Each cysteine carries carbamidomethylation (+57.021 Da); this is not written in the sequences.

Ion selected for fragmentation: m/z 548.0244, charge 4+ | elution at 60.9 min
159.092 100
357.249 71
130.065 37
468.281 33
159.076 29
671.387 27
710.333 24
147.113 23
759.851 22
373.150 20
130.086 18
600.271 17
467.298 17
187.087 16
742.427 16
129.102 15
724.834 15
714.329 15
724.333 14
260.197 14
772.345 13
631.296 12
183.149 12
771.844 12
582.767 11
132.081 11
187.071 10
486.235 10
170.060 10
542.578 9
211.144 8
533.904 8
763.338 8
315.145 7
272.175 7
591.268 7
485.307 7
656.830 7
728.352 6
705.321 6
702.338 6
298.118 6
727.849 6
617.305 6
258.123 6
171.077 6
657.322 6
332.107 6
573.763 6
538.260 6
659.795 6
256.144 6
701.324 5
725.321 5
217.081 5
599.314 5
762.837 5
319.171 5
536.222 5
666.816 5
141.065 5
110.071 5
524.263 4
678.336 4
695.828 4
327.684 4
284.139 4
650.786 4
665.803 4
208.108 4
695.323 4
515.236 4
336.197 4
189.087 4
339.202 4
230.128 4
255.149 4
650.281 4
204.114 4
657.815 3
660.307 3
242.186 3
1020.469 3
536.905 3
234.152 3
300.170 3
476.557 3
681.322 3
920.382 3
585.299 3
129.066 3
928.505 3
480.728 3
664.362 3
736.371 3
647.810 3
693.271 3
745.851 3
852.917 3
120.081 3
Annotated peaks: 147.113 [y1], 260.197 [y2], 357.249 [y3], 485.307 [y4], 671.387 [y5], 336.197 [y5^2], 742.427 [y6], 928.505 [y7], 187.071 [b2], 373.150 [b3], 486.235 [b4], 599.314 [b5], 736.371 [b6], 1020.469 [b8], 582.767 [b10^2], 631.296 [b11^2], 724.333 [b12^2], 759.851 [b13^2], 129.102 [y1-H2O], 130.086 [y1-NH3], 242.186 [y2-H2O], 467.298 [y4-H2O], 468.281 [y4-NH3], 327.684 [y5-NH3^2], 573.763 [b10-H2O^2], 159.076 [a2], 183.149 [int(PL-CO)], 211.144 [int(PL)], 230.128 [int(AW-CO)], 256.144 [int(PW-CO)], 258.123 [int(AW)], 272.175 [int(WL-CO)], 284.139 [int(PW)], 300.170 [int(WL)], 315.145 [int(WQ)], 339.202 [int(QPL)], 110.071 [imm. H], 159.092 [imm. W], 724.834 [b12^2 isotope]
Proposed sequence: DAWLLHM[+15.9949]HSGPWAWQPLK (99%)
Formula: C104H145N27O24S
Monoisotopic mass: 2188.0677 Da
Protein: F-box only protein 42 (FBXO42, Q6P3S6)
Residues: 311-328
Organism: Homo sapiens
Observed mass: 2188.068 Da

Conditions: Sample organism: Homo sapiens. Digestion was done with trypsin. Frag. method: HCD.